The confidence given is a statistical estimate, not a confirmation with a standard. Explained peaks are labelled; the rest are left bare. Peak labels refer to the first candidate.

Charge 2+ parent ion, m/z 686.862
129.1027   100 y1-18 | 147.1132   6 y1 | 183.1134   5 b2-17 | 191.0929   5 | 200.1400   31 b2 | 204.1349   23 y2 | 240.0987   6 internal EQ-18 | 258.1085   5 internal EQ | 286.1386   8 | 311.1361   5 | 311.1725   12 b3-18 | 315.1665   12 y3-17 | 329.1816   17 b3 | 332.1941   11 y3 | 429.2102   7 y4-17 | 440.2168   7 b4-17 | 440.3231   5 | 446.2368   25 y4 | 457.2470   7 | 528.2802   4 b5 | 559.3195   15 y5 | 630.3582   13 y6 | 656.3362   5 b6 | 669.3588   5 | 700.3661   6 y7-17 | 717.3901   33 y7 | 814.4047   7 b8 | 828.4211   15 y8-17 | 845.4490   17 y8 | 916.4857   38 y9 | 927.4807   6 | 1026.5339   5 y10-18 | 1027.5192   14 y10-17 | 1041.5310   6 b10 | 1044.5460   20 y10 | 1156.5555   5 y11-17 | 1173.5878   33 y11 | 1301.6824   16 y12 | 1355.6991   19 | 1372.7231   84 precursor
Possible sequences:
1. AKEQAQSALNQGK [0.99]
Elemental formula: C56H97N19O21 | Calculated mass: 1371.7106 Da | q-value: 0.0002 | Protein match: Antitoxin (SRIMR7_13220, A0ABY3YYJ5) | Protein positions: 8-20 | Measured neutral mass: 1371.709 Da | Order taken from the database: none

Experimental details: organism=Streptomyces rimosus subsp. rimosus. Recorded for this sample: material: cells. Digest: trypsin. The experiment used Q Exactive HF as its mass spectrometer. Fragment m/z values are singly charged equivalents where a charge could be assigned, and as recorded otherwise.